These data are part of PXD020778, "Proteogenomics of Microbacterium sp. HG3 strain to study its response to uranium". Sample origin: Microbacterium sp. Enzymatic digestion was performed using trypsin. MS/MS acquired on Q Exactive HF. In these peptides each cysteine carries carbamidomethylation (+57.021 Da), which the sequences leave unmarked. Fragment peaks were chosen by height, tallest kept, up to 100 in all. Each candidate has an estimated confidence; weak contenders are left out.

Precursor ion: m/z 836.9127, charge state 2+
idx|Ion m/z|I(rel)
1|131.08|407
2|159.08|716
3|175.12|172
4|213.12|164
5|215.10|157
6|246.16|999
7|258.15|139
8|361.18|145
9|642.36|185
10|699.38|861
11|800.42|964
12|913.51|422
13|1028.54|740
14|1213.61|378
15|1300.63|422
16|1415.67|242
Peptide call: SAVDSGQDLTGPLADAR
Estimated confidence: confident, 99%
Precursor mass error: +2.7 ppm
Matched intensity: 92%
Backbone bonds with an ion: 11 of 16
Peak identities: 246.16 [y2], 800.42 [y8], 699.38 [y7], 1028.54 [y10], 159.08 [b2], 913.51 [y9], 131.08 [a2], 1213.61 [y12], 1415.67 [y14], 642.36 [y6], 175.12 [y1], 215.10 [internal VD], 361.18 [y3], 258.15 [b3]